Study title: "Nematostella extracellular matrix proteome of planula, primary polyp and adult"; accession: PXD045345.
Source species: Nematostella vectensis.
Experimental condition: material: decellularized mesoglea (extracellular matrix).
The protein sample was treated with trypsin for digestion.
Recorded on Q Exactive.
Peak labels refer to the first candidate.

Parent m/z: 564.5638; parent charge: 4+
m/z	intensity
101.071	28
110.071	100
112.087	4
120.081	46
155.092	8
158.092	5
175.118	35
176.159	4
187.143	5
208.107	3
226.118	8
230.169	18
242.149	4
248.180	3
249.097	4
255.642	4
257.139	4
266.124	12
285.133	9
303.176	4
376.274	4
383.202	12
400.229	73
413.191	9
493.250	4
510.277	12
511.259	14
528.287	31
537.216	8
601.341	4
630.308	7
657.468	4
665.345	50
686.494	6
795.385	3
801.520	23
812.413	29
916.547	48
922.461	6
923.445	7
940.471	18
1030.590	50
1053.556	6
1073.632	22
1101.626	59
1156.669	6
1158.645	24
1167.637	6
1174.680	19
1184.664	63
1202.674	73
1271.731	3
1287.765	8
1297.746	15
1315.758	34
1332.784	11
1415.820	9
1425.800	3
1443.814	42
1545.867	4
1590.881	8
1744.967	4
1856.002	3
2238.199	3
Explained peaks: {"101.071": "immonium Q", "110.071": "immonium H", "112.087": "immonium R-17", "120.081": "immonium F", "158.092": "y1-17", "175.118": "y1", "226.118": "int(QP)", "230.169": "whole tag", "242.149": "int(IQ)", "257.139": "int(FH-28)", "266.124": "int(HQ)", "285.133": "int(FH)", "303.176": "y2", "383.202": "y3-17", "400.229": "y3", "413.191": "int(QFH)", "510.277": "y4-18", "511.259": "y4-17", "528.287": "y4", "665.345": "y5", "686.494": "b2", "795.385": "y6-17", "801.520": "b3", "812.413": "y6", "916.547": "b4", "923.445": "y7-17", "940.471": "y7", "1030.590": "b5", "1053.556": "y8", "1073.632": "a6", "1101.626": "b6", "1174.680": "a7", "1184.664": "b7-18", "1202.674": "b7", "1287.765": "a8", "1297.746": "b8-18", "1315.758": "b8", "1415.820": "a9", "1425.800": "b9-18", "1443.814": "b9", "1590.881": "b10", "1856.002": "b12"}
Ranking:
* (tmt)-VK(tmt)DDNATIQFHQPQR (prob. 0.99)
Elemental formula: C93[13C]8H161N27[15N]2O29; Calculated monoisotopic mass: 2254.2224 Da; Mass error: +1.6 ppm; Intensity explained: 89%; Cleavages seen: 13 of 14; Source protein: Bifunctional lysine-specific demethylase and histidyl-hydroxylase (NEMVEDRAFT_v1g230798, A7SRW5); Position in protein: 134-148; Organism: Nematostella vectensis; Neutral mass: 2254.226 Da; Stretches of unproven order: V1-K2